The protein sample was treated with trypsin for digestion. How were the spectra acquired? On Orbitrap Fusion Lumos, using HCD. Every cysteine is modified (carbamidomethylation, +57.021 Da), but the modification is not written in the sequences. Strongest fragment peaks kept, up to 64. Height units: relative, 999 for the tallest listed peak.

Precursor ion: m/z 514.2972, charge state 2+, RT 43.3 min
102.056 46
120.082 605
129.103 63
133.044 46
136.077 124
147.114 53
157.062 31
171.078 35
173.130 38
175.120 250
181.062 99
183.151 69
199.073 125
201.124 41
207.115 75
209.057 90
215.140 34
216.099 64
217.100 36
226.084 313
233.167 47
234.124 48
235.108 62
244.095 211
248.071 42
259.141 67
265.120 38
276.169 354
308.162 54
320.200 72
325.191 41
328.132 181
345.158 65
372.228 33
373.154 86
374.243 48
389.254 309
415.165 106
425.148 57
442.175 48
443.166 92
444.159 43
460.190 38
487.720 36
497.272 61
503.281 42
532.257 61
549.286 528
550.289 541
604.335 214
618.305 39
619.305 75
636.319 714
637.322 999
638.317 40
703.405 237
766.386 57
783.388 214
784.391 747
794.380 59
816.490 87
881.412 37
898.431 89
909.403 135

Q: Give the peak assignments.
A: 637.322 [b6-NH3]; 703.405 [y6]; 604.335 [y5]; 816.490 [y7]; 129.103 [y1-H2O]; 308.162 [b3-NH3]; 147.114 [y1]; 374.243 [y3]; 102.056 [immonium E]; 325.191 [b3]

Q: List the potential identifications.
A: NPIVTENLK
Match confidence: confident
Next best: none close
Further peaks fit a co-eluting peptide: ENFSCLTR (2+, m/z 513.74): 175.120 [y1]; 244.095 [b2]; 276.169 [y2]; 389.254 [y3]; 549.286 [y4]; 636.319 [y5]; 783.388 [y6]